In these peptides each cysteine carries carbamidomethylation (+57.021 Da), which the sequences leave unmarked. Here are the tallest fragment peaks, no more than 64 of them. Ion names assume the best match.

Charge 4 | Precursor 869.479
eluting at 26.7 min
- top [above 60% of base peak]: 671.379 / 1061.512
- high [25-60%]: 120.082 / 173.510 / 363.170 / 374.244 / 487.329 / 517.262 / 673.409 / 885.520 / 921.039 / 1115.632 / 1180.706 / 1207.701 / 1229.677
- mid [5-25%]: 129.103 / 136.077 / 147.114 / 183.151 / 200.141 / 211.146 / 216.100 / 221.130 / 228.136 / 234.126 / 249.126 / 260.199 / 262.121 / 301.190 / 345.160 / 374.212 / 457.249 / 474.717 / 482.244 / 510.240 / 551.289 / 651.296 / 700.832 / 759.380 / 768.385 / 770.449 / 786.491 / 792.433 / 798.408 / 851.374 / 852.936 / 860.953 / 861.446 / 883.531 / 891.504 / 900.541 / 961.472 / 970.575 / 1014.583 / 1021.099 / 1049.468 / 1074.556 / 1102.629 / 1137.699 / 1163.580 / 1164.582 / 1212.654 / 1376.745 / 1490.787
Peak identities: 147.114 (y1 +K), 301.190 (y3 +GP), 671.379 (y7), 770.449 (y8 +V), 883.531 (y9 +L), 1180.706 (y12 +PTV), 885.520 (y17++), 921.039 (y18++ +A), 970.575 (y19++ +V), 1021.099 (y20++ +T), 1102.629 (y21++ +Y), 1207.701 (y23++ +PI), 851.374 (b8), 474.717 (b9++ +P), 1061.512 (b10 +I), 768.385 (b14++), 129.103 (y1-H2O), 228.136 (y5-H2O++), 759.380 (b14-H2O++), 374.212 (PIY internal), 120.082 (imm. F), 136.077 (imm. Y)
Plausible peptides:
  ADTTNPHNPIPIYTVATVFNKPTVLVPTTAGPK 90%
Molecular formula: C159H252N40O47
Bonds covered: 14 of 32
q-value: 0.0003
Taxon: Saccharomyces cerevisiae
Observed mass: 3473.887 Da
Order not shown by the fragments: A1-N8, P11-I12, T17-K21, P22-V24, P27-A30, G31-P32

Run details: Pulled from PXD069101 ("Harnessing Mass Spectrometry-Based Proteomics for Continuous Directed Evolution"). The sample under study is from Saccharomyces cerevisiae. Experimental condition: method: nano C18 LC, Orbitrap Fusion DDA, label-free. Protease for the digest: trypsin. Fragmentation | HCD.